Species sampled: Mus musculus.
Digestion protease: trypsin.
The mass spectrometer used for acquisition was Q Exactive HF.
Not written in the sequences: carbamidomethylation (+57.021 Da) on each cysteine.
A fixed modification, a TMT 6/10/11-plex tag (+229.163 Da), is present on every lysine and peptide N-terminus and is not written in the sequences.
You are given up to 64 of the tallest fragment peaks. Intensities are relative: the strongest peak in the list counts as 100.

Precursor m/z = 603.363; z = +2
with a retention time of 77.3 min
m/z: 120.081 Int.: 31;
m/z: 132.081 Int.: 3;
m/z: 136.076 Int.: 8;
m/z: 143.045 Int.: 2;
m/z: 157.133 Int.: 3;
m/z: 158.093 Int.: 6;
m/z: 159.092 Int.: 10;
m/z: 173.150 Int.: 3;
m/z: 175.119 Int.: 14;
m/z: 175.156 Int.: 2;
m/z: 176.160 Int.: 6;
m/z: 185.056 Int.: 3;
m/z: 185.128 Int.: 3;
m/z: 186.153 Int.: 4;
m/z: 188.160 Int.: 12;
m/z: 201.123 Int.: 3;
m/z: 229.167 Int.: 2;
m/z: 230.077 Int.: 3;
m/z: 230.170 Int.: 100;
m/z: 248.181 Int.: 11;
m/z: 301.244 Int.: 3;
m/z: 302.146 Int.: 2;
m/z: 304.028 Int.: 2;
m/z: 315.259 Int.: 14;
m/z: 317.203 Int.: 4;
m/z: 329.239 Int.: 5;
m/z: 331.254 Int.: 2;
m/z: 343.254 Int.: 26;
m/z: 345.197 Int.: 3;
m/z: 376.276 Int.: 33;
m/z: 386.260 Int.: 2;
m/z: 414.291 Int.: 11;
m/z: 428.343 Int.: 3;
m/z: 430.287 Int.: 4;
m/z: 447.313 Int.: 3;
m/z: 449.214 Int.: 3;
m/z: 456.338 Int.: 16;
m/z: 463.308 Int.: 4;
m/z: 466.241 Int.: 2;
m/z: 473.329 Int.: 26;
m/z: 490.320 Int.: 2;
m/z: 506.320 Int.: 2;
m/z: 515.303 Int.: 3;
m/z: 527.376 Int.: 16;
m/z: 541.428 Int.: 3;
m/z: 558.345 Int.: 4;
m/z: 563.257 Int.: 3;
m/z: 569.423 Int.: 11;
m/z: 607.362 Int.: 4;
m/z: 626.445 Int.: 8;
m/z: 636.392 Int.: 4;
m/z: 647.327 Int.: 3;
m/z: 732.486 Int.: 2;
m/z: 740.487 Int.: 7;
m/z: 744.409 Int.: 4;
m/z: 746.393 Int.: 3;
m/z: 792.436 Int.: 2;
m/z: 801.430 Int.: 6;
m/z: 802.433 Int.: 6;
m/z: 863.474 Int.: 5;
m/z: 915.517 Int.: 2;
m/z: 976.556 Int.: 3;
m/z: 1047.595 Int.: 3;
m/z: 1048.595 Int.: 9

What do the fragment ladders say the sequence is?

With a charge of 2+, the precursor at m/z 603.363 amounts to 1204.711 Da as a neutral molecule.

The y ladder begins at 19.018 (water plus a proton) and is read from the C-terminus:
y1 175.119: +156.101 = R
y ion 466.241: +291.122 = a gap that fits Q + Y (order open)
y ion 792.436: +326.195 = a gap, not read here
y ion 863.474: +71.038 = A
From the last y ion to the whole peptide (MH+): 342.24 = L/I with the terminal +229.16

Reading from the N-terminal end, the b series starts at a proton (1.007):
b1 343.254: +342.247 = L/I with the terminal +229.16
b2 414.291: +71.037 = A
b3 527.376: +113.085 = L/I
b4 626.445: +99.069 = V
b5 740.487: +114.042 = N

Result: LALVN{291.122}R, incomplete where a mass is shown. L is written for L/I.

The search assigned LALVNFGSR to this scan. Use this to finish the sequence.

FGS weighs 291.122, for the gap of 291.122.
The whole peptide comes to 1204.713 Da, against 1204.711 measured.

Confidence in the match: 99%
What each peak is: 175.12 is y1 | 466.24 is y4 | 792.44 is y7 | 863.47 is y8 | 343.25 is b1 | 414.29 is b2 | 527.38 is b3 | 626.45 is b4 | 740.49 is b5 | 158.09 is y1-NH3 | 302.15 is y3-NH3 | 449.21 is y4-NH3 | 563.26 is y5-NH3 | 315.26 is a1 | 120.08 is imm F | 230.17 is whole tag